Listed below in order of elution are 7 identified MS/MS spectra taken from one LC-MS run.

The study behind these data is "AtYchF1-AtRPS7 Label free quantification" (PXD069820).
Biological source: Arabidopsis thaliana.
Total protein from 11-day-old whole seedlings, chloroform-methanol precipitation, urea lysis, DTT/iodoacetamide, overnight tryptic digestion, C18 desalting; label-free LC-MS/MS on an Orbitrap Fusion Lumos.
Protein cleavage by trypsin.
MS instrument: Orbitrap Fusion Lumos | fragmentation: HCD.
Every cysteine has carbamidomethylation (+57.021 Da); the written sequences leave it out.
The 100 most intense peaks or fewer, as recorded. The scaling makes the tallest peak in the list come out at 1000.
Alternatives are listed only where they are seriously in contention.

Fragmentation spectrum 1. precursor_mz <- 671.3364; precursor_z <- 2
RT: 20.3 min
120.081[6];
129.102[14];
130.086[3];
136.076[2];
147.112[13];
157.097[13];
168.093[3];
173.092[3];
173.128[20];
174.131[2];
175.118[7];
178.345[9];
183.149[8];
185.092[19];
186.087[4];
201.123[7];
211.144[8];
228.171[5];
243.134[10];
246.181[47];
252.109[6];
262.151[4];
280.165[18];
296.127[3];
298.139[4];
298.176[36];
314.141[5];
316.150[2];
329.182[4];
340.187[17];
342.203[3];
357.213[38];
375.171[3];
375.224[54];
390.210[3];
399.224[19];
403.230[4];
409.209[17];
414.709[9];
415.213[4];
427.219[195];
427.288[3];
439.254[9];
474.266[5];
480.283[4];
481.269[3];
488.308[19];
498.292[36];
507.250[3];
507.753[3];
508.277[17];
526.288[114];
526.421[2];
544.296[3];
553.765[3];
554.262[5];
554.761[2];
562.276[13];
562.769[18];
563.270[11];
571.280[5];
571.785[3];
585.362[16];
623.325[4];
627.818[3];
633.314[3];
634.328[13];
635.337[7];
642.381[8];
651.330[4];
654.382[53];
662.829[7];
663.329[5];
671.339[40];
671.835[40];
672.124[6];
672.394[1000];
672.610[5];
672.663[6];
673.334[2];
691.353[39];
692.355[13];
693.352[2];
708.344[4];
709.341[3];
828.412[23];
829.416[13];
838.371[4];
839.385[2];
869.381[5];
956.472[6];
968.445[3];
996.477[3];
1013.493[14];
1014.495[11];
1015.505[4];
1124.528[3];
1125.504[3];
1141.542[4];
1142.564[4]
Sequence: SLQGQHGPFQSR [99%]
Modified residues: none
Order not shown by the fragments: P8-F9
Peak identities:
120.08 imm(F)
173.13 a2
174.13 a2 isotope
175.12 y1
201.12 b2
262.15 y2
329.18 b3
390.21 y3
414.71 y7^2
415.21 y7^2 isotope
507.25 y9^2
507.75 y9^2 isotope
562.28 y10-18^2
562.77 y10-17^2
563.27 y10-17^2 isotope
571.28 y10^2
571.79 y10^2 isotope
627.82 y11^2
633.31 b6-18
634.33 y5
662.83 p-17^2
663.33 p-17^2 isotope
671.34 p^2
671.84 p^2 isotope
691.35 y6
692.36 y6 isotope
693.35 y6 2nd isotope
708.34 b7
709.34 b7 isotope
828.41 y7
829.42 y7 isotope
956.47 y8
1013.49 y9
1014.50 y9 isotope
1015.51 y9 2nd isotope
1124.53 y10-17
1141.54 y10

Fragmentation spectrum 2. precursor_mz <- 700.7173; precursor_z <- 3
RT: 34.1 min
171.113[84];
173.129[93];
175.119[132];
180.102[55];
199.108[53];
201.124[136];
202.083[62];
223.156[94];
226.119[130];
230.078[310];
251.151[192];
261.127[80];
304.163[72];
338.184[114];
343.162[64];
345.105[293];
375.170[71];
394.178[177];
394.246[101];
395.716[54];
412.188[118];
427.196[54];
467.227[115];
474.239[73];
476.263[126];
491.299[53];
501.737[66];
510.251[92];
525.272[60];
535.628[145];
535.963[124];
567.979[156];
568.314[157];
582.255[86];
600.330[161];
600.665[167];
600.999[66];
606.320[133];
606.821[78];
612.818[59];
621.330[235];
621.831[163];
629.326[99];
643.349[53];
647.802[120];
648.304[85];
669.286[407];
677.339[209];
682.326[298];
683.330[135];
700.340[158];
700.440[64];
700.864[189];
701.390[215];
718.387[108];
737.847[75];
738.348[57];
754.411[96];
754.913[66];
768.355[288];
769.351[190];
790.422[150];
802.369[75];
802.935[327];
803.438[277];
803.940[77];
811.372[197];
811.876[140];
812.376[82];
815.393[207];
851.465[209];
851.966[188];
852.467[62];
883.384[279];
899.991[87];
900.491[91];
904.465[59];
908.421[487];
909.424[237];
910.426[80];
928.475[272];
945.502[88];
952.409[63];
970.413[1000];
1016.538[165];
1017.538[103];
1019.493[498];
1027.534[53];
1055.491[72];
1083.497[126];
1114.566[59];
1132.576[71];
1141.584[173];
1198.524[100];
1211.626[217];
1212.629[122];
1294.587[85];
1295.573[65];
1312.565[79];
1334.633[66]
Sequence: TVTPPPPAKPPSPDITITDR [90%]
Modified residues: none
Order not shown by the fragments: T1-V2, P7-K9, P11-D19
Peak identities:
173.13 a2
175.12 y1
201.12 b2
600.33 y17^3
600.67 y17^3 isotope
601.00 y17^3 2nd isotope
606.32 y11^2
606.82 y11^2 isotope
754.41 y14^2
754.91 y14^2 isotope
790.42 b16-17^2
802.94 y15^2
803.44 y15^2 isotope
803.94 y15^2 2nd isotope
851.47 y16^2
851.97 y16^2 isotope
852.47 y16^2 2nd isotope
899.99 y17^2
900.49 y17^2 isotope
1114.57 y10
1211.63 y11
1212.63 y11 isotope

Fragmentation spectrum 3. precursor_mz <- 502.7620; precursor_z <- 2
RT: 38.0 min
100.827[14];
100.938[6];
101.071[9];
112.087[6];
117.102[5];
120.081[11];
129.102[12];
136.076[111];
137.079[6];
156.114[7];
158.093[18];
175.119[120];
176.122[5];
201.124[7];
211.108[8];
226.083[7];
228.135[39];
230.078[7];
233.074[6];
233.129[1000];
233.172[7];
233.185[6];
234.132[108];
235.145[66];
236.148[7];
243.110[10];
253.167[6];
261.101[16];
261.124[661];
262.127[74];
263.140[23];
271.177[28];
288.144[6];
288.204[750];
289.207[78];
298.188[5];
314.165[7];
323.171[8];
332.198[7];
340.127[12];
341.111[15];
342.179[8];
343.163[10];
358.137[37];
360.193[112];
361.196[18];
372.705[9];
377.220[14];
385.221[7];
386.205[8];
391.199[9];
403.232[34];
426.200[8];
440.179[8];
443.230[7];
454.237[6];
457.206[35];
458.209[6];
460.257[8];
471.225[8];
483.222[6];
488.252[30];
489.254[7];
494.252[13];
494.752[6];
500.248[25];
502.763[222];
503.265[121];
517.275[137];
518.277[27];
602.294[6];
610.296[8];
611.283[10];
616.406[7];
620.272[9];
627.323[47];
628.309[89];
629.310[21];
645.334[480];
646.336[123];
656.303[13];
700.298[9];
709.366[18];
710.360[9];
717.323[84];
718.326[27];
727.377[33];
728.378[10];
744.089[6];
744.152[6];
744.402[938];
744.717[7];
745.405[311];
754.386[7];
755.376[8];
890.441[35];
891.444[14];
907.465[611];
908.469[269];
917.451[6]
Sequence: PYVQNDLR [99%]
Modified residues: none
Order not shown by the fragments: none
Peak identities:
101.07 imm(Q)
112.09 imm(R-17)
136.08 imm(Y)
137.08 imm(Y) isotope
158.09 y1-17
175.12 y1
176.12 y1 isotope
228.14 internal-VQ
230.08 internal-ND
233.13 a2
234.13 a2 isotope
235.15 internal-YV-28
236.15 internal-YV-28 isotope
243.11 internal-QN
261.12 b2
262.13 b2 isotope
263.14 internal-YV
271.18 y2-17
288.20 y2
289.21 y2 isotope
314.17 y5-18^2
323.17 y5^2
332.20 a3
342.18 b3-18
343.16 internal-NDL
358.14 internal-QND
360.19 b3
361.20 b3 isotope
372.71 y6^2
385.22 y3-18
386.21 y3-17
391.20 internal-YVQ
403.23 y3
454.24 y7^2
457.21 internal-VQND
458.21 internal-VQND isotope
460.26 a4
471.23 b4-17
488.25 b4
489.25 b4 isotope
494.25 p-17^2
494.75 p-17^2 isotope
500.25 y4-17
502.76 p^2
503.27 p^2 isotope
517.28 y4
518.28 y4 isotope
602.29 b5
627.32 y5-18
628.31 y5-17
629.31 y5-17 isotope
645.33 y5
646.34 y5 isotope
700.30 b6-17
717.32 b6
718.33 b6 isotope
727.38 y6-17
728.38 y6-17 isotope
744.40 y6
745.41 y6 isotope
890.44 y7-17
891.44 y7-17 isotope
907.47 y7
908.47 y7 isotope

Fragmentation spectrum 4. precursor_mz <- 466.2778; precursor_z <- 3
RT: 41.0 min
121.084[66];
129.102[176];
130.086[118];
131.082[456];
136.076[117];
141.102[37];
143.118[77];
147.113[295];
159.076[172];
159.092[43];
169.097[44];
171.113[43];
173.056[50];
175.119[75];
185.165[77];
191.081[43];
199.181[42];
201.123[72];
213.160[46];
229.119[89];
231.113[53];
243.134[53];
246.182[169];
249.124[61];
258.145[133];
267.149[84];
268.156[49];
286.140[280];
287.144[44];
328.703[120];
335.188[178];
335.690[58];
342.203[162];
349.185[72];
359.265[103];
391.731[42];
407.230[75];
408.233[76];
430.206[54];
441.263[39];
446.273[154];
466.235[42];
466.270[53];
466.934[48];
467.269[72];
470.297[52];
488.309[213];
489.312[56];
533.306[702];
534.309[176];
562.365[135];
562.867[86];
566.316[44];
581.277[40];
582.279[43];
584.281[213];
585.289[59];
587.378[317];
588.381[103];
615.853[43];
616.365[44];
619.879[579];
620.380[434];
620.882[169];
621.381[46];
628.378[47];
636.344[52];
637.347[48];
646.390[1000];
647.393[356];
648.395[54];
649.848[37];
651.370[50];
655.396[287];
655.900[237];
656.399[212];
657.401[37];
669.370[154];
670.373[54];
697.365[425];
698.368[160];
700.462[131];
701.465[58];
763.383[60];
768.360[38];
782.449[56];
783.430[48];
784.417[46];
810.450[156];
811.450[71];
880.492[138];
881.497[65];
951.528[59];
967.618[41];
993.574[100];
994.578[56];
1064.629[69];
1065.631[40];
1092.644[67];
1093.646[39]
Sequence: SADRPGLLVELVK [99%]
Modified residues: none
Order not shown by the fragments: P5-G6
Peak identities:
129.10 y1-18
130.09 y1-17
131.08 a2
143.12 internal-GL-28
147.11 y1
159.08 b2
171.11 internal-GL
185.17 internal-LV-28
201.12 internal-VE-28
213.16 internal-LV
229.12 internal-VE
243.13 internal-EL
246.18 y2
342.20 internal-LVE
349.19 b7^2
359.27 y3
430.21 b4
470.30 y4-18
488.31 y4
489.31 y4 isotope
562.37 y10^2
562.87 y10^2 isotope
584.28 b6
585.29 b6 isotope
587.38 y5
588.38 y5 isotope
619.88 y11^2
620.38 y11^2 isotope
620.88 y11^2 2nd isotope
621.38 y11^2 3rd isotope
646.39 y12-18^2
655.40 y12^2
655.90 y12^2 isotope
656.40 y12^2 2nd isotope
669.37 a7
670.37 a7 isotope
697.37 b7
698.37 b7 isotope
700.46 y6
701.47 y6 isotope
782.45 a8
810.45 b8
811.45 b8 isotope
967.62 y9

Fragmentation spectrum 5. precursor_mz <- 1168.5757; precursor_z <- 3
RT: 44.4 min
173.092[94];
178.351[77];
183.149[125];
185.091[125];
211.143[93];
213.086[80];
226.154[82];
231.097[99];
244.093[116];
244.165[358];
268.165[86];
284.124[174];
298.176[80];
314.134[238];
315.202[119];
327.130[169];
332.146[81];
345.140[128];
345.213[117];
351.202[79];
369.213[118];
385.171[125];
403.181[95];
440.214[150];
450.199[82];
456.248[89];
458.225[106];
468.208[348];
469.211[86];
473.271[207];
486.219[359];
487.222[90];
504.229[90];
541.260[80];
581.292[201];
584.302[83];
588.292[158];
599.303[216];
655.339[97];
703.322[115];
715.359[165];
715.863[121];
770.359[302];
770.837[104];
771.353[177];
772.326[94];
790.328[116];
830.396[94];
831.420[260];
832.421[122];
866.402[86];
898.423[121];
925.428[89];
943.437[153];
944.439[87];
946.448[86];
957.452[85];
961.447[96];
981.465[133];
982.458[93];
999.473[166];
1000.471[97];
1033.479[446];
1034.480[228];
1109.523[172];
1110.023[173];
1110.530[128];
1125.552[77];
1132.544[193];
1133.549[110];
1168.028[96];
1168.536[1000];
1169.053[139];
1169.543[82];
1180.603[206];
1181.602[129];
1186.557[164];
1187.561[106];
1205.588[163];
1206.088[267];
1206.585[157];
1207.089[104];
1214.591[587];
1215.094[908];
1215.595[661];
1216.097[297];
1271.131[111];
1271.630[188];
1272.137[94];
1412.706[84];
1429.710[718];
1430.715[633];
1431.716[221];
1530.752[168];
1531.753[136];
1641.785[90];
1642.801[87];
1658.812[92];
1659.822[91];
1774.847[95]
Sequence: ATETTIDQTLPIGTSQADQTPSLVSDKDDQTPK at M+2 [99%]
Modified residues: none
Order not shown by the fragments: A1-T2, E3-T4, I6-T9, P11-I12, G13-D18, P21-L23, P32-K33
Peak identities:
173.09 b2
183.15 internal-LP-28
185.09 internal-PS
211.14 internal-LP
213.09 internal-TE-18
226.15 y2-18
231.10 internal-TE
244.09 internal-DQ
244.17 y2
268.17 internal-PIG
284.12 b3-18
298.18 internal-PSL
314.13 internal-TET-18
327.13 internal-DQT-18
332.15 internal-TET
345.14 internal-DQT
345.21 y3
369.21 internal-PIGT
385.17 b4-18
403.18 b4
456.25 y4-17
458.23 internal-TIDQ
473.27 y4
486.22 b5-18
487.22 b5-18 isotope
504.23 b5
584.30 internal-PIGTSQ
588.29 y5
599.30 b6-18
703.32 y6
715.36 y13^2
715.86 y13^2 isotope
831.42 y7
832.42 y7 isotope
943.44 b9-18
944.44 b9-18 isotope
946.45 y8
961.45 b9
1033.48 y9
1034.48 y9 isotope
1109.52 y21^2
1110.02 y21^2 isotope
1110.53 y21^2 2nd isotope
1132.54 y10
1133.55 y10 isotope
1205.59 y23-18^2
1206.09 y23-17^2
1206.59 y23-17^2 isotope
1207.09 y23-17^2 2nd isotope
1214.59 y23^2
1215.09 y23^2 isotope
1215.60 y23^2 2nd isotope
1216.10 y23^2 3rd isotope
1271.13 y24^2
1271.63 y24^2 isotope
1272.14 y24^2 2nd isotope
1429.71 y13
1430.72 y13 isotope
1431.72 y13 2nd isotope
1530.75 y14
1531.75 y14 isotope
1641.79 y15-17
1642.80 y15-17 isotope
1658.81 y15
1659.82 y15 isotope

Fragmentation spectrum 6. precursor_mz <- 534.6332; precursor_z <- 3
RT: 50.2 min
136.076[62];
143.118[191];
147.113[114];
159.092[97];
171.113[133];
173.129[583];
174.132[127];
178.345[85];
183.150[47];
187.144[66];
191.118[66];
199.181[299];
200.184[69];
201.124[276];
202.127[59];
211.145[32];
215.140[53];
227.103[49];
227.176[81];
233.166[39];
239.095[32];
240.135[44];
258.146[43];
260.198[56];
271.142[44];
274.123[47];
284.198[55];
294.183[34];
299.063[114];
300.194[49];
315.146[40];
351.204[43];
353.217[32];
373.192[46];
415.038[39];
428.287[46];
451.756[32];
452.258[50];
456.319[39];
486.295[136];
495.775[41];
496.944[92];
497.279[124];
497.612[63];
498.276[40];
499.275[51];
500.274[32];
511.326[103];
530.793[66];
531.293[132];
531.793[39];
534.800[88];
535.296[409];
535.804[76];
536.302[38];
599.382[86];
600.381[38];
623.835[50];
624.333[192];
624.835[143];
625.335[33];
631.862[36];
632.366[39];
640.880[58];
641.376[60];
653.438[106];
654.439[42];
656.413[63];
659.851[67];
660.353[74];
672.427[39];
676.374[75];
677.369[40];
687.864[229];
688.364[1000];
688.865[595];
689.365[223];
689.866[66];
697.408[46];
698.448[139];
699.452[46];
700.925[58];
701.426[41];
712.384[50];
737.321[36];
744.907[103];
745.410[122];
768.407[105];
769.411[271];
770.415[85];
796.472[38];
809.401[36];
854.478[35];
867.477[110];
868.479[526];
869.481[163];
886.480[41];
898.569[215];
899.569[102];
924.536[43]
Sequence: LIGAWASPFVMRPR at M+1 [90%]
Modified residues: none
Order not shown by the fragments: A6-S7, P8-R14
Peak identities:
159.09 imm(W)
199.18 a2
200.18 a2 isotope
227.18 b2
284.20 b3
451.76 y7^2
452.26 y7^2 isotope
530.79 y9^2
531.29 y9^2 isotope
531.79 y9^2 2nd isotope
623.84 y10^2
624.33 y10^2 isotope
624.84 y10^2 2nd isotope
625.34 y10^2 3rd isotope
687.86 y12^2
688.36 y12^2 isotope
688.87 y12^2 2nd isotope
689.37 y12^2 3rd isotope

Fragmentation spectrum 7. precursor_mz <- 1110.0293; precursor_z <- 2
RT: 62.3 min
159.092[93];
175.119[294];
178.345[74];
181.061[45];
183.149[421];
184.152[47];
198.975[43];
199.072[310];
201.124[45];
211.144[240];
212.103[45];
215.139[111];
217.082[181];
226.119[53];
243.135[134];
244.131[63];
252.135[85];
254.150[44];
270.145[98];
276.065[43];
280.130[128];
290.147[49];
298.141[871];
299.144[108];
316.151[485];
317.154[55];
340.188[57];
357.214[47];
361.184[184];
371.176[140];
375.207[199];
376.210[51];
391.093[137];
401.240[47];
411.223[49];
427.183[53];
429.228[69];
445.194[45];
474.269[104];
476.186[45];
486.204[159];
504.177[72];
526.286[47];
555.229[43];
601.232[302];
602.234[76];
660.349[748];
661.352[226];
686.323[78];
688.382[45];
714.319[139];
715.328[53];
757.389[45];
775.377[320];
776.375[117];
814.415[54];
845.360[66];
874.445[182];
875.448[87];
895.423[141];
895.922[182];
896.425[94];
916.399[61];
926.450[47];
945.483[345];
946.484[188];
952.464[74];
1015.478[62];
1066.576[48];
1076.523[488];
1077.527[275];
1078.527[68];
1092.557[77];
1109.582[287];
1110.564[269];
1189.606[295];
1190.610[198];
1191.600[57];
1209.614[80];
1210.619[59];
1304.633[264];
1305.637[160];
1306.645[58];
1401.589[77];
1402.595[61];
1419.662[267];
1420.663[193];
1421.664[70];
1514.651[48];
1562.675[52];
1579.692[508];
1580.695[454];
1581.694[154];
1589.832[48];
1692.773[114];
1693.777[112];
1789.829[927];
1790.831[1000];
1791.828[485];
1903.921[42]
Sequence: ESVLPICDDIMAVDWIADR at M+1 [99%]
Modified residues: only the fixed ones
Order not shown by the fragments: E1-S2
Peak identities:
159.09 imm(W)
175.12 y1
183.15 internal-LP-28
184.15 internal-LP-28 isotope
199.07 b2-18
211.14 internal-LP
217.08 b2
276.07 internal-CD
290.15 y2
298.14 b3-18
299.14 b3-18 isotope
316.15 b3
317.15 b3 isotope
361.18 y3
371.18 internal-PIC
391.09 internal-CDD
411.22 b4-18
474.27 y4
486.20 internal-PICD
504.18 internal-ICDD
526.29 b5
601.23 internal-PICDD
602.23 internal-PICDD isotope
660.35 y5
661.35 y5 isotope
714.32 internal-PICDDI
715.33 internal-PICDDI isotope
775.38 y6
776.38 y6 isotope
874.45 y7
875.45 y7 isotope
895.42 y15^2
895.92 y15^2 isotope
896.43 y15^2 2nd isotope
945.48 y8
946.48 y8 isotope
1076.52 y9
1077.53 y9 isotope
1078.53 y9 2nd isotope
1189.61 y10
1190.61 y10 isotope
1304.63 y11
1305.64 y11 isotope
1306.65 y11 2nd isotope
1419.66 y12
1420.66 y12 isotope
1421.66 y12 2nd isotope
1562.68 y13-17
1579.69 y13
1580.70 y13 isotope
1581.69 y13 2nd isotope
1692.77 y14
1693.78 y14 isotope
1789.83 y15
1790.83 y15 isotope
1791.83 y15 2nd isotope